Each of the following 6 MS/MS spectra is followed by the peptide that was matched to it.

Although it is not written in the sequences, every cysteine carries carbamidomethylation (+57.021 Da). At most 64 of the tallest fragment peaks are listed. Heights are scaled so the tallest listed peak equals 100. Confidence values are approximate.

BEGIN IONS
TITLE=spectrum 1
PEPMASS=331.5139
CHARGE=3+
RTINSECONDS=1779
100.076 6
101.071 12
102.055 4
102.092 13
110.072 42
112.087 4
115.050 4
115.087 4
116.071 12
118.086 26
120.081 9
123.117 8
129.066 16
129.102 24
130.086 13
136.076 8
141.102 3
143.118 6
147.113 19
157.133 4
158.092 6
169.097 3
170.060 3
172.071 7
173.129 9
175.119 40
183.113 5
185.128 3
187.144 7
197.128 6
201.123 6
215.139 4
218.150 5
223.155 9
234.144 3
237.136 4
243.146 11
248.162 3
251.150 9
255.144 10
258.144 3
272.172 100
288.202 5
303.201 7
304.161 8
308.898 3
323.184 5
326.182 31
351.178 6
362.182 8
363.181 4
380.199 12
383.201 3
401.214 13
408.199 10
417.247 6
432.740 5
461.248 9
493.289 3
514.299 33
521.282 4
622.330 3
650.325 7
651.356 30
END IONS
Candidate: AGGGVHIEPR
Assignment confidence: very high, 99%
PTMs: none | Calculated mass: 991.5199 Da | Bonds covered: 7 of 9 | Protein: NADH dehydrogenase [ubiquinone] 1 beta subcomplex subunit 2, mitochondrial (NDUFB2, O95178) | Protein positions: 34-43 | Residues the ladder does not order: G3-V5
Annotated peaks:
272.172	y2
110.072	imm H
175.119	y1
514.299	y4
326.182	y5^2
651.356	y5
129.066	b2
401.214	y3
101.071	a2
255.144	y2-NH3
461.248	y9^2
223.155	internal HI-CO
251.150	internal HI
172.071	internal GGG
158.092	a3
351.178	internal GGVH
432.740	y8^2
112.087	imm R-NH3
115.050	internal GG
102.055	imm E
237.136	internal VH
383.201	y3-H2O

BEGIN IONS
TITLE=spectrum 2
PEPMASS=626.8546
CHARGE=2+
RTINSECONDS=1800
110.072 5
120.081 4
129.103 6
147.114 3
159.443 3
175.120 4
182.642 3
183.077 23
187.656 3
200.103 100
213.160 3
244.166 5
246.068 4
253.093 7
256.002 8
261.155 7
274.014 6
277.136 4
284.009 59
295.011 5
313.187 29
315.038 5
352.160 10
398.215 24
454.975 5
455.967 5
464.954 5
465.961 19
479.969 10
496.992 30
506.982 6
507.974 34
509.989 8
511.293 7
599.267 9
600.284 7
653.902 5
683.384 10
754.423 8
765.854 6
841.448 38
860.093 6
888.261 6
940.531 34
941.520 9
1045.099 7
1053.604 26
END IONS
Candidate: AQIVSATAIHNK
Assignment confidence: very high, 99%
PTMs: none | Calculated mass: 1251.6935 Da | Bonds covered: 9 of 11 | Protein: Transcriptional enhancer factor TEF-1 (TEAD1, P28347) | Protein positions: 128-139 | Residues the ladder does not order: A1-Q2, T7-A8
Annotated peaks:
200.103	b2
841.448	y8
940.531	y9
313.187	b3
1053.604	y10
398.215	y3
183.077	b2-NH3
683.384	y6
754.423	y7
511.293	y4
261.155	y2
129.103	y1-H2O
110.072	imm H
213.160	internal IV
147.114	y1

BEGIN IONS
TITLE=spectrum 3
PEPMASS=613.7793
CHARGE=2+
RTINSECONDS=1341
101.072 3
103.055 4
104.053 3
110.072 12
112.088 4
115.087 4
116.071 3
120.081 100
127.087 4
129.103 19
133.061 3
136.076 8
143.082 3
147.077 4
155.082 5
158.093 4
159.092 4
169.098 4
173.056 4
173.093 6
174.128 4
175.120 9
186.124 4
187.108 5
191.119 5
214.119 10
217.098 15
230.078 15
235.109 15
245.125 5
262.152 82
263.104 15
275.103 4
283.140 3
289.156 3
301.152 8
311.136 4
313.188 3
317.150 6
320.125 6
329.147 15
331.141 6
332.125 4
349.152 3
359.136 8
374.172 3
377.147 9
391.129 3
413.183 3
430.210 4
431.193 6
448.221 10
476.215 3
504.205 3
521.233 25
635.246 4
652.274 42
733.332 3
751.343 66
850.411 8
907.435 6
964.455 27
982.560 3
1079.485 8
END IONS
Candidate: FDGGVVMGSDSR
Assignment confidence: very high, 99%
PTMs: none | Calculated mass: 1225.5397 Da | Bonds covered: 9 of 11 | Protein: Proteasome subunit beta type-9 (PSMB9, P28065) | Protein positions: 28-39 | Residues the ladder does not order: G8-D10
Annotated peaks:
120.081	imm F
262.152	y2
751.343	y7
652.274	y6
964.455	y10
521.233	y5
230.078	internal DGG
235.109	a2
263.104	b2
329.147	internal DGGV
448.221	a5
214.119	internal GGV
377.147	b4
175.120	y1
359.136	b4-H2O
1079.485	y11
850.411	y8
907.435	y9
320.125	b3
245.125	y2-NH3
635.246	y6-NH3
158.093	y1-NH3
173.056	internal DG
112.088	imm R-NH3
104.053	imm M
476.215	b5
504.205	y5-NH3
349.152	a4
733.332	y7-H2O
391.129	internal MGSD
313.188	internal GGVV

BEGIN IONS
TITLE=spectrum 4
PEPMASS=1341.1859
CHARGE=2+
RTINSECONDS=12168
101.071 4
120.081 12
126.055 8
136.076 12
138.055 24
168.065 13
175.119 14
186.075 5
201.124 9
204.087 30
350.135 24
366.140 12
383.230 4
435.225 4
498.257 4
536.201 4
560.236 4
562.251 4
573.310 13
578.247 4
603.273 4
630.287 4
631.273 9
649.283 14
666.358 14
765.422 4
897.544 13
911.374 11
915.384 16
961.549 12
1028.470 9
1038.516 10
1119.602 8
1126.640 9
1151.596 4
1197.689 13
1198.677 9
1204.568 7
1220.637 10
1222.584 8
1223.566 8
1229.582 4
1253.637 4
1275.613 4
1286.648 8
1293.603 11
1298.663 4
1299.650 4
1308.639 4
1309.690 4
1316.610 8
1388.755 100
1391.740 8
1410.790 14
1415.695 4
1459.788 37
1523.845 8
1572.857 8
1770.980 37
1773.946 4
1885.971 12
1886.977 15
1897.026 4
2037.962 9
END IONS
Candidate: SFDIDAFDPTLAPATGTPVVGGLTYR
Assignment confidence: very high, 99%
PTMs: none | Calculated mass: 2680.3384 Da | Bonds covered: 12 of 25 | Protein: Arginase-2, mitochondrial (ARG2, P78540) | Protein positions: 249-274 | Residues the ladder does not order: S1-D3, I4-D5, F7-D8, P9-T10, P13-T15, G16-T17, P18-V19, G21-Y25
Annotated peaks:
1388.755	y14
1770.980	y18
1459.788	y15
350.135	b3
666.358	y6
649.283	b6
175.119	y1
136.076	imm Y
120.081	imm F
961.549	y9
911.374	b8
1293.603	b12
631.273	b6-H2O
1119.602	y11
1572.857	y16
1204.568	b11-H2O
383.230	internal PTLA
765.422	y7
560.236	b5-H2O
435.225	internal GLTY
578.247	b5

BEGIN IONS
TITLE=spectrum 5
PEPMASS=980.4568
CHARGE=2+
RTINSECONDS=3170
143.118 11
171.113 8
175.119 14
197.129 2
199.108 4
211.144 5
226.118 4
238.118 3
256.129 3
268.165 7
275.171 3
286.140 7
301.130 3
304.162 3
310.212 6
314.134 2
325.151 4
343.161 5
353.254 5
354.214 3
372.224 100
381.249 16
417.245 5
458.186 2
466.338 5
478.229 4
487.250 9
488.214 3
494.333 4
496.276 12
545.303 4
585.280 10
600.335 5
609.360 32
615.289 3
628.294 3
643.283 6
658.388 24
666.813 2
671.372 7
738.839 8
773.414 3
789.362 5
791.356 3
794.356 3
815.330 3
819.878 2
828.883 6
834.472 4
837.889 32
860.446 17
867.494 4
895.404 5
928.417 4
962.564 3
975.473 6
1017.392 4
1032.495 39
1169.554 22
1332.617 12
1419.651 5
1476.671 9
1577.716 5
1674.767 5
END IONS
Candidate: GIDPTGSYHGDSDLQLER
Assignment confidence: very high, 99%
PTMs: none | Calculated mass: 1958.8970 Da | Bonds covered: 16 of 17 | Residues the ladder does not order: G1-I2
Annotated peaks:
1032.495	y9
837.889	y15^2
658.388	y5
1169.554	y10
860.446	y7
175.119	y1
1332.617	y11
143.118	a2
585.280	y10^2
1476.671	y13
171.113	b2
738.839	y13^2
286.140	b3
643.283	internal PTGSYH
828.883	b16^2
975.473	y8
1419.651	y12
343.161	internal PTGS
1674.767	y15
417.245	y3
1577.716	y14
789.362	y14^2
895.404	y16^2
199.108	internal PT
545.303	y4
928.417	b9
304.162	y2
238.118	internal PTG-H2O
628.294	b7
773.414	y6
301.130	internal YH
791.356	b8
256.129	internal PTG
819.878	b16-H2O^2
314.134	internal DPT
666.813	y11^2

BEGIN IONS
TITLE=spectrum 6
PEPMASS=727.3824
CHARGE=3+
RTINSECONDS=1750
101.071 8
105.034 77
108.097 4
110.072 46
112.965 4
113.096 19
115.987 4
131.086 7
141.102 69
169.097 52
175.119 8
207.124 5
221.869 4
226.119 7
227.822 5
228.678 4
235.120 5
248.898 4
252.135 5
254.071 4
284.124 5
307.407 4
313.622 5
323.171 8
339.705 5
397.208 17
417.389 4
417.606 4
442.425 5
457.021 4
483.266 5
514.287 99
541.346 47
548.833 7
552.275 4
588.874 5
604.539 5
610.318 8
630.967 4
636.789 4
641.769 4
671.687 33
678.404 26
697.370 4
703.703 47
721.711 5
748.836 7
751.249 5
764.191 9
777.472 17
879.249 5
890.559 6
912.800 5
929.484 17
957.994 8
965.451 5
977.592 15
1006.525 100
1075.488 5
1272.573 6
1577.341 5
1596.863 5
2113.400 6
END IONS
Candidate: APPGPGGGGGGAGGGAQSLVHPGLVR
Assignment confidence: high, 90%
PTMs: none | Calculated mass: 2179.1246 Da | Bonds covered: 11 of 25 | Protein: POU domain, class 3, transcription factor 3 (POU3F3, P20264) | Protein positions: 236-261 | Residues the ladder does not order: P5-A16, P22-V25
Annotated peaks:
1006.525	y24^2
141.102	a2
169.097	b2
541.346	y5
703.703	y25^3
110.072	imm H
678.404	y6
929.484	y22^2
777.472	y7
977.592	y9
175.119	y1
957.994	y23^2
101.071	imm Q
323.171	b4
1272.573	b18-H2O
890.559	y8
339.705	y6^2
207.124	internal HP-CO
1075.488	b16
252.135	internal PPG
235.120	internal HP
721.711	prec-NH3^3

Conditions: The sample was taken from Homo sapiens. The fragments were produced by HCD.